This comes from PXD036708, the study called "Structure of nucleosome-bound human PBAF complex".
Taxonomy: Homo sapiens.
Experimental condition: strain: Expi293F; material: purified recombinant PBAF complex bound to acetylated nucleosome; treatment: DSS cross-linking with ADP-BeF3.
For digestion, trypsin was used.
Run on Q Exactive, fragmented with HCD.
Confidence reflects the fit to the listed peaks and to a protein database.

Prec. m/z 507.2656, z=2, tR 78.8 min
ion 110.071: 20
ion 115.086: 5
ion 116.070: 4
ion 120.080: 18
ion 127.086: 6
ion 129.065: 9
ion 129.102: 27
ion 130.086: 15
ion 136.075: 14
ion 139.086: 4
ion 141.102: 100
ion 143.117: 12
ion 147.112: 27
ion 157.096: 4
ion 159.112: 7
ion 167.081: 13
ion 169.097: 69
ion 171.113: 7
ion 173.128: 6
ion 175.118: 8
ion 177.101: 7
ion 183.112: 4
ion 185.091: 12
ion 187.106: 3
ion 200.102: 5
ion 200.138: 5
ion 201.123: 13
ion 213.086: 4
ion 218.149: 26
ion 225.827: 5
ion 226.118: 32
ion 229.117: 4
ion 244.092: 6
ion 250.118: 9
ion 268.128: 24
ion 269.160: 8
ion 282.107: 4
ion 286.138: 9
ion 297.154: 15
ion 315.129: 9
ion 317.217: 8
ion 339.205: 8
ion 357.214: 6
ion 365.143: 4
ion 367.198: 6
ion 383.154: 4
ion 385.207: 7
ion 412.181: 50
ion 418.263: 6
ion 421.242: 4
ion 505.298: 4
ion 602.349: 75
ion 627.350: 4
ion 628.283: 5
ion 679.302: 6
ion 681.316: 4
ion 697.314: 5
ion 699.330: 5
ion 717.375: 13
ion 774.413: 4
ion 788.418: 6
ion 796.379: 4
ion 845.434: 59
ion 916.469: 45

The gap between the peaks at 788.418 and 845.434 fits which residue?
Difference 57.016, in line with glycine (G) (residue mass 57.021).

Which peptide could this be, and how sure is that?
PAGADPSTVAK (99%)

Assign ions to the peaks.
y1+ +K	147.112
y2+ +A	218.149
y3+ +V	317.217
y4+ +T	418.263
y5+ +S	505.298
y6+ +P	602.349
y7+ +D	717.375
y8+ +A	788.418
y9+ +G	845.434
y10+ +A	916.469
b2+ +PA	169.097
b3+ +G	226.118
b4+ +A	297.154
b5+ +D	412.181
b8+ +PST	697.314
b9+ +V	796.379
y1-H2O+	129.102
y1-NH3+	130.086
y2-H2O+	200.138
y2-NH3+	201.123
b8-H2O+	679.302
a2+	141.102
a4+	269.160
internal-AG	129.065
internal-VA-CO	143.117
internal-PS-CO	157.096
internal-PS-H2O	167.081
internal-VA	171.113
internal-PS	185.091
internal-AGA	200.102
internal-DP	213.086
internal-GAD	244.092
internal-PST-H2O	268.128
internal-PST	286.138
internal-AGAD	315.129
internal-PSTV	385.207

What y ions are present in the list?
y1, y2, y3, y4, y5, y6, y7, y8, y9 and y10.

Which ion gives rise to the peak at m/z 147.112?
Ion y1+ is the peak at m/z 147.112: the last residue (K), charge 1+.

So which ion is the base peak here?
The peak at m/z 141.102 is assigned to a2+, which represents the first 2 residues (PA), charge 1+, minus CO.

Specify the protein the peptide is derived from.
AT-rich interactive domain-containing protein 2 (ARID2, Q68CP9), residues 1557 to 1567.